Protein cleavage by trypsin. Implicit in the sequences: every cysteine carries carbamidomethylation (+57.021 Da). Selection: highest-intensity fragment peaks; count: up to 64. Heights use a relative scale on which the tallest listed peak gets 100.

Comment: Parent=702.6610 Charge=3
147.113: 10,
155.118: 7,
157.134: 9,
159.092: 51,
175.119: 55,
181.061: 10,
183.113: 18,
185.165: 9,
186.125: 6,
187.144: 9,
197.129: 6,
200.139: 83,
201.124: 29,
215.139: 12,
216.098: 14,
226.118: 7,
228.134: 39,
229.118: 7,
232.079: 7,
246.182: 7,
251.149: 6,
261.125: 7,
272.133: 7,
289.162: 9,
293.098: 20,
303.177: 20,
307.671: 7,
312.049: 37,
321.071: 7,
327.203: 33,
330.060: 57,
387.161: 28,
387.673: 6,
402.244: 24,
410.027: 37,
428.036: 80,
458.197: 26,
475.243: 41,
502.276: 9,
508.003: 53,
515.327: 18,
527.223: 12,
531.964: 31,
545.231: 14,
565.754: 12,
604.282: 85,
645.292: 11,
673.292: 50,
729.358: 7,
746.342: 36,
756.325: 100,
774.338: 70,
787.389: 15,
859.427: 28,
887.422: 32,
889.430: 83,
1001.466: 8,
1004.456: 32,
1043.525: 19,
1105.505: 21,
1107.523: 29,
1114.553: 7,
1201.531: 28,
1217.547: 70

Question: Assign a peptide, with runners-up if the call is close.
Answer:
- RDDASQTLNTDWVEWNR (prob. 99%)

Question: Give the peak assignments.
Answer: imm W = 159.09, y1 = 175.12, TL-CO internal = 187.14, TL-H2O internal = 197.13, LN-CO internal = 200.14, VE-CO internal = 201.12, TL internal = 215.14, SQ internal = 216.10, LN internal = 228.13, VE internal = 229.12, b2 = 272.13, y2 = 289.16, b3 = 387.16, b7 2+ = 387.67, b4 = 458.20, y3 = 475.24, b5-H2O = 527.22, b5 = 545.23, y4 = 604.28, a6 = 645.29, b6 = 673.29, a7 = 746.34, b7-H2O = 756.33, b7 = 774.34, a8 = 859.43, b8 = 887.42, y6 = 889.43, b9 = 1001.47, y7 = 1004.46, y8 = 1105.51, y9-H2O = 1201.53, b11 = 1217.55

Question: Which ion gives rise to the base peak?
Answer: m/z 756.325: b7-H2O, the first 7 residues (RDDASQT), charge 1+ after loss of water.

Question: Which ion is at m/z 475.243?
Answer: The ion at m/z 475.243 is y3, corresponding to the last 3 residues (WNR), charge 1+.

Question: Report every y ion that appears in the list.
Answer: y1, y2, y3, y4, y6, y7 and y8.

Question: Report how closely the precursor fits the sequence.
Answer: The theoretical m/z is 702.6594, which gives an error of +2.3 ppm.